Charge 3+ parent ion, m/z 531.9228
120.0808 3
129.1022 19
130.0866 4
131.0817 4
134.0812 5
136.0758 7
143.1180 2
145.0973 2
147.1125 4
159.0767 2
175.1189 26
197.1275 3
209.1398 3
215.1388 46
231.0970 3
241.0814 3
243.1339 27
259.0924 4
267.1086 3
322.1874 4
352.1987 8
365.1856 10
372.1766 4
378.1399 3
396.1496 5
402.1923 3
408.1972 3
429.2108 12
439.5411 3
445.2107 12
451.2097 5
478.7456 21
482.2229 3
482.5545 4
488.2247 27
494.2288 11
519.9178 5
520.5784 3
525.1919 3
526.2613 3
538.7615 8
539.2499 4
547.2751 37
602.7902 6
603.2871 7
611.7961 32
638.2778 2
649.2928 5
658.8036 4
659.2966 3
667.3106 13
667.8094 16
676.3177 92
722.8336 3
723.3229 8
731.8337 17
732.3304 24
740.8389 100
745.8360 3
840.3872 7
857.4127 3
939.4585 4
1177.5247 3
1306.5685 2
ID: IEEEHVC[Carbamidomethyl]SAAHRR
Reliability: firm, 99%
Elemental formula: C64H104N24O22S | Error: -0.8 ppm | Matched intensity: 76% | Backbone bonds with an ion: 7 of 12 | Measured neutral mass: 1592.747 Da | Specificity: one end was not made by the enzyme | Order not fixed by the main ion series: C7-R12
Peak assignments:
internal SA-CO	131.08
internal SA	159.08
y1	175.12
a2	215.14
internal EE-CO	231.10
internal EE-H2O	241.08
b2	243.13
internal EE	259.09
internal EH	267.11
b3	372.18
internal EEH-H2O	378.14
internal EEH	396.15
y10(3+)	408.20
y7(2+)	429.21
y8(2+)	478.75
y12(3+)	494.23
internal EEEH	525.19
y9-NH3(2+)	538.76
y9(2+)	547.28
y10-H2O(2+)	602.79
y10-NH3(2+)	603.29
y10(2+)	611.80
b5	638.28
y11-H2O(2+)	667.31
y11-NH3(2+)	667.81
y11(2+)	676.32
y12-H2O(2+)	731.83
y12-NH3(2+)	732.33
y12(2+)	740.84
y7-NH3	840.39
y7	857.41
y8-NH3	939.46

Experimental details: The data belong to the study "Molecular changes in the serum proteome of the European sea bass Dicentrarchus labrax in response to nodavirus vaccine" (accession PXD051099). The origin of the sample is Dicentrarchus labrax. Conditions of this sample: material: blood serum. Digestion protease: trypsin. The spectra were recorded on Orbitrap Exploris 480.